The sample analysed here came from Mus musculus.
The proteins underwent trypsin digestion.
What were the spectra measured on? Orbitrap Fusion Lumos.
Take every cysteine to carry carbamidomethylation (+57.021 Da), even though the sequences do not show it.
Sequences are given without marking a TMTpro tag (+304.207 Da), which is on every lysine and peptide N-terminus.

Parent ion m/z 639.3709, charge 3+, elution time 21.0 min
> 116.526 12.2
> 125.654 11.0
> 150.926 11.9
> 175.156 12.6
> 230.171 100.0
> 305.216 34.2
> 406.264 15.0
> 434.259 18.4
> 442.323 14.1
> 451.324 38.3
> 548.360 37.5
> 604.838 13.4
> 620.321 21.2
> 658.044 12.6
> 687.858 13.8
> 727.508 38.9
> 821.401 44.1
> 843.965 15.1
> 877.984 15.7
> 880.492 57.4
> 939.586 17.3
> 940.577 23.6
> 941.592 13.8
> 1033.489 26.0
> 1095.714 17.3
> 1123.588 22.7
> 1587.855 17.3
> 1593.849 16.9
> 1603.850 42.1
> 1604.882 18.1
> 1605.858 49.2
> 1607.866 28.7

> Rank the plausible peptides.
EGESNPDKK, probability 0.99

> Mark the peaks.
y1 = 451.324, y2++ = 442.323, y4 = 1095.714, y4++ = 548.360, b1 = 434.259, b3 = 620.321, b5 = 821.401, b7 = 1033.489, a1 = 406.264, cleaved tag = 305.216

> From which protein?
E3 ubiquitin-protein ligase UBR5 (Ubr5, Q80TP3), residues 332 to 340.